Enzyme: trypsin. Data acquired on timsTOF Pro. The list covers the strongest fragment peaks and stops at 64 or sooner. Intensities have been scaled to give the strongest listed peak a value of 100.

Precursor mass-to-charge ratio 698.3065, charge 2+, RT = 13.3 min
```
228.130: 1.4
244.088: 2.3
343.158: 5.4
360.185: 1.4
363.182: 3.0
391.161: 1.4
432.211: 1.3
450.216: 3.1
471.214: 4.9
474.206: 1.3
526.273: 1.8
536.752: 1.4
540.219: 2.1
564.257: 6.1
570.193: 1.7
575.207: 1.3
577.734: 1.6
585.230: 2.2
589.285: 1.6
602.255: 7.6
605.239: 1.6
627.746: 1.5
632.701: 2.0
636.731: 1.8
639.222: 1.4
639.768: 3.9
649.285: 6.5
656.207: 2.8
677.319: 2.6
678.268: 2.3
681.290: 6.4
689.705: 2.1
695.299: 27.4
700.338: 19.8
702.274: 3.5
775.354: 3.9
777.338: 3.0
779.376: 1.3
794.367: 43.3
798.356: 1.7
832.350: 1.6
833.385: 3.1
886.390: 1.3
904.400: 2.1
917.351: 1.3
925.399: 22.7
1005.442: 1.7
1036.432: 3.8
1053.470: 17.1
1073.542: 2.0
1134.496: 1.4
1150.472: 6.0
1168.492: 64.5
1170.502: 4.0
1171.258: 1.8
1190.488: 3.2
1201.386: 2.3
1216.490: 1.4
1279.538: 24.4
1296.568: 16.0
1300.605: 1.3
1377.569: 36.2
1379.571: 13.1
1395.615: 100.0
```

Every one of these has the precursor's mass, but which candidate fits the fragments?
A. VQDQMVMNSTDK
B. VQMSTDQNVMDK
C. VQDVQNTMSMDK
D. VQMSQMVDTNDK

Candidate A. The counts of b and y ions that match are 14 for A, 5 for B, 6 for C and 4 for D.

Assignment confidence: very high, 99%
Ions assigned: y3 at 363.182; y4 at 450.216; y5 at 564.257; y6 at 695.299; y7 at 794.367; y8 at 925.399; y9 at 1053.470; y10 at 1168.492; y11 at 1296.568; b2 at 228.130; b3 at 343.158; b4 at 471.214; b5 at 602.255; b7 at 832.350; b10 at 1134.496; y4-H2O at 432.211; y6-NH3 at 678.268; y7-NH3 at 777.338; y9-NH3 at 1036.432; y10-H2O at 1150.472; y11-NH3 at 1279.538; y11-H2O^2+ at 639.768; b5-NH3 at 585.230; prec at 1395.615